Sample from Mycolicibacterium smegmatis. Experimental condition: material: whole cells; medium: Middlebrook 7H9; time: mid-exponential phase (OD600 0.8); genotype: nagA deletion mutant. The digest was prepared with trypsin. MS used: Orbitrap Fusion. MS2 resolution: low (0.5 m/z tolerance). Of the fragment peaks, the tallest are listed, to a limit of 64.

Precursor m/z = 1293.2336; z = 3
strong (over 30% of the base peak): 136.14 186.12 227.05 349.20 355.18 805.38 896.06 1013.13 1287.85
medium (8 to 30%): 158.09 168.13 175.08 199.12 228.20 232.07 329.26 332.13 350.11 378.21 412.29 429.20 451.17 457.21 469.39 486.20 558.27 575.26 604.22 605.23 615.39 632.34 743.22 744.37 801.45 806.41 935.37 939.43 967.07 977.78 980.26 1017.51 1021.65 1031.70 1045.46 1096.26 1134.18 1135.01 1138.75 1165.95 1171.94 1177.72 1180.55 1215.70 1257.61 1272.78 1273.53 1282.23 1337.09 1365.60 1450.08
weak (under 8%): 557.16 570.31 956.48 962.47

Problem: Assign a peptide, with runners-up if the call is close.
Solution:
* QGYPEQGGYPEQGGYGGQAYGRPDYGQPDYGQQPGR | very strong

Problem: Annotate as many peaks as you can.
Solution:
- 175.08: y1
- 232.07: y2
- 329.26: y3
- 457.21: y4
- 805.38: y7
- 1017.51: y9
- 1365.60: y12
- 896.06: y16(2+)
- 1013.13: y18(2+)
- 1134.18: y21(2+)
- 1215.70: y22(2+)
- 1272.78: y24(2+)
- 1337.09: y25(2+)
- 1450.08: y27(2+)
- 967.07: y27(3+)
- 186.12: b2
- 349.20: b3
- 575.26: b5
- 980.26: b9
- 168.13: b2-H2O
- 332.13: b3-NH3
- 429.20: b4-NH3
- 557.16: b5-H2O
- 558.27: b5-NH3
- 962.47: b9-H2O
- 158.09: a2 or y1-NH3
- 136.14: imm Y
- 350.11: b3+i
- 806.41: y7+i

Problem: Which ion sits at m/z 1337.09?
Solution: What appears at m/z 1337.09 is y25(2+), namely the last 25 residues (QGGYGGQAYGRPDYGQPDYGQQPGR), charge 2+.

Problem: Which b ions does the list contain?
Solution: b2, b3, b5 and b9.

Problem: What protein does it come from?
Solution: FHA domain protein (MSMEG_0035, A0QNG7), residues 309 to 344 (shared; other genes: 1).

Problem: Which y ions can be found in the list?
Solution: y1, y2, y3, y4, y7, y9, y12, y16, y18, y21, y22, y24, y25 and y27.